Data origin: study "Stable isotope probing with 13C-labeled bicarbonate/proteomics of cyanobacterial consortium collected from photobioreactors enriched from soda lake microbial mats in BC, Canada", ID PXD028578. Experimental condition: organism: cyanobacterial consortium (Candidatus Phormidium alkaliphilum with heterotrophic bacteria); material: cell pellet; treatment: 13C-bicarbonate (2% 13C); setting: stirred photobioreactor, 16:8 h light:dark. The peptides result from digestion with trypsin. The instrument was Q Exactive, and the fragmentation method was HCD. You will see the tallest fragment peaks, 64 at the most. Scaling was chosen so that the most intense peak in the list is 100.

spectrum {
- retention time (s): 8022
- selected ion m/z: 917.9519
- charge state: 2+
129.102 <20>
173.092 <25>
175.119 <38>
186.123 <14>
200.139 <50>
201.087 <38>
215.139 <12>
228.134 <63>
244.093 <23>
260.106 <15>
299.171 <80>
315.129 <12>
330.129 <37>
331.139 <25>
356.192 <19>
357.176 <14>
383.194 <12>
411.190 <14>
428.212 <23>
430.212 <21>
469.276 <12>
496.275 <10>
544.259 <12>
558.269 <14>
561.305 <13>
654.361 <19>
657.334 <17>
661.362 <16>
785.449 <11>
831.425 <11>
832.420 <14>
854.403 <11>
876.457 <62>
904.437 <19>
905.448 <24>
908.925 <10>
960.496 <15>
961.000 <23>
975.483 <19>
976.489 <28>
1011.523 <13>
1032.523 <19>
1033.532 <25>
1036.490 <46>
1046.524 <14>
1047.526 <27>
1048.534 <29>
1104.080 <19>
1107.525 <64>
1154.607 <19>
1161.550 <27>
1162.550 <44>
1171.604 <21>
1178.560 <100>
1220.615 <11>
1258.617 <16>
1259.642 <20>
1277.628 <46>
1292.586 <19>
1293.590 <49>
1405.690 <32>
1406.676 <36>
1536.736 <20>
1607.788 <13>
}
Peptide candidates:
* NIAMQVAAC[+57.0215]PNVEYVR: near certain, 99%
Chemical formula: C78H127N23O24S2; Monoisotopic mass: 1833.8866 Da; Error: +1.5 ppm; Explained intensity: 41%; Cleavages seen: 9 of 15; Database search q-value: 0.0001; Residues whose order the peaks leave open: N1-I2, P10-V15
Interpreted peaks:
175.119  y1
200.139  a2
228.134  b2
260.106  MQ internal
299.171  b3
430.212  b4
558.269  b5
657.334  b6
876.457  y7
1036.490  y8
1107.525  y9
1178.560  y10
1277.628  y11
1405.690  y12
1536.736  y13